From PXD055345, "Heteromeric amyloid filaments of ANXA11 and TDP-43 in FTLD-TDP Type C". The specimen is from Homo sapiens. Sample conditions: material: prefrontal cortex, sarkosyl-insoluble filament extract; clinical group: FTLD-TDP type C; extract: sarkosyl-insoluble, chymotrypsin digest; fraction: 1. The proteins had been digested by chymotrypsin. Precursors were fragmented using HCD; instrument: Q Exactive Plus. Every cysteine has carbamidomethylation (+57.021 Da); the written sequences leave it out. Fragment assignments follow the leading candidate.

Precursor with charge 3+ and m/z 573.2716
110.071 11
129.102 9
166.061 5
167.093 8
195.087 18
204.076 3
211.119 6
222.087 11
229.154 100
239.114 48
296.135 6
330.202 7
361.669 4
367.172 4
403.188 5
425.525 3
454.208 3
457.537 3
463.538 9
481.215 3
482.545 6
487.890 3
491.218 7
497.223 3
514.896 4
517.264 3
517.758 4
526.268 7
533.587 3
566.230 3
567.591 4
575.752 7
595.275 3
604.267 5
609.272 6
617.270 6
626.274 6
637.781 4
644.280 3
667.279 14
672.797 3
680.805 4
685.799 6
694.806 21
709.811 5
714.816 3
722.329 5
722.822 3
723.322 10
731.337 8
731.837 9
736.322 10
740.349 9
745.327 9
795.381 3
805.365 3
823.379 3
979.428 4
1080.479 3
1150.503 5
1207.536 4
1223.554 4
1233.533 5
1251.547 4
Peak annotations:
| m/z | ion |
|---|---|
| 229.154 | y2+ +PL |
| 330.202 | y3+ +T |
| 526.268 | y10++ |
| 740.349 | y15++ |
| 239.114 | b2+ +TH |
| 296.135 | b3+ +G |
| 367.172 | b4+ +A |
| 481.215 | b5+ +N |
| 667.279 | b7+ +AD |
| 1080.479 | b11+ |
| 609.272 | b12++ +H |
| 637.781 | b13++ +G |
| 694.806 | b14++ +N |
| 745.327 | b15++ +T |
| 517.264 | y10-H2O++ |
| 517.758 | y10-NH3++ |
| 731.337 | y15-H2O++ |
| 731.837 | y15-NH3++ |
| 685.799 | b14-H2O++ |
| 736.322 | b15-H2O++ |
| 211.119 | a2+ |
| 567.591 | prec-NH3+++ |
| 167.093 | internal HG-CO |
| 195.087 | internal HG |
| 110.071 | imm H |
Match: THGANADARGEHGNTPL
Assignment confidence: 99%
Modifications: none; Formula: C69H108N26O26; Monoisotopic mass: 1716.7928 Da; Precursor error: +0.1 ppm; Intensity explained: 64%; Backbone bonds with an ion: 10 of 16; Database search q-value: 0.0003; Species: Homo sapiens; Residues whose order the peaks leave open: T1-H2, A6-D7, A8-E11, P16-L17